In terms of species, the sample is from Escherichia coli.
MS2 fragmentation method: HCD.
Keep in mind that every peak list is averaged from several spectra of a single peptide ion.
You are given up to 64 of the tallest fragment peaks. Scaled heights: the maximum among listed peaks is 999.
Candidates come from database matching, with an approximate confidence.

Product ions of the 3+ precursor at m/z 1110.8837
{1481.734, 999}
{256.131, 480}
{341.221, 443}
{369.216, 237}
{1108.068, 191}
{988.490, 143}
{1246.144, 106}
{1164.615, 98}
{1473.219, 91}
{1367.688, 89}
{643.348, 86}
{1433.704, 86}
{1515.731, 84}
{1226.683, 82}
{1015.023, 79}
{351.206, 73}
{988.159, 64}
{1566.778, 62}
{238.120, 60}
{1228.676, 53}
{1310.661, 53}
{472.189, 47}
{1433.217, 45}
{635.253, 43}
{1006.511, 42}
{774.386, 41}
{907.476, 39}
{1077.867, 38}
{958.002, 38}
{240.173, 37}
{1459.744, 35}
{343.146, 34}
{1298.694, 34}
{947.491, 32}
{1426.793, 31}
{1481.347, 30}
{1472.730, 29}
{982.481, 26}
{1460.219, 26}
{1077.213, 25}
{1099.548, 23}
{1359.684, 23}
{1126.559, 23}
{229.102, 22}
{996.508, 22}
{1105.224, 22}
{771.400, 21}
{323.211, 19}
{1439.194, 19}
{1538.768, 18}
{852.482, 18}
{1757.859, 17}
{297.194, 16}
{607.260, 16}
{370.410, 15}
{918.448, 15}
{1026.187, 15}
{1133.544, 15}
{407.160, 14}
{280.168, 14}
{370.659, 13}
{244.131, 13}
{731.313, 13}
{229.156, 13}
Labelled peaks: 229.10 [PM internal]; 238.12 [b3-18]; 256.13 [b3]; 341.22 [a4]; 343.15 [PMN internal]; 351.21 [b4-18]; 369.22 [b4]; 407.16 [NEY internal]; 472.19 [PMNE internal]; 635.25 [PMNEY internal]; 907.48 [y15(2+)]; 958.00 [y16(2+)]; 1006.51 [y17-17(2+)]; 1015.02 [y17(2+)]; 1077.21 [y27(3+)]; 1105.22 [precursor-17(3+)]; 1108.07 [y18(2+)]; 1164.62 [y19(2+)]; 1246.14 [y20(2+)]; 1298.69 [y10]; 1310.66 [y21(2+)]; 1367.69 [y22(2+)]; 1433.22 [y23(2+)]; 1433.70 [y23(2+) 13C]; 1472.73 [y24-18(2+)]; 1473.22 [y24-17(2+)]; 1481.73 [y24(2+)]; 1566.78 [y26(2+)]
Candidates, best first:
* TPGIPMNEYIWNTGTNSRPQQLFIYFSR, probability 99%
Molecular formula: C152H224N40O43S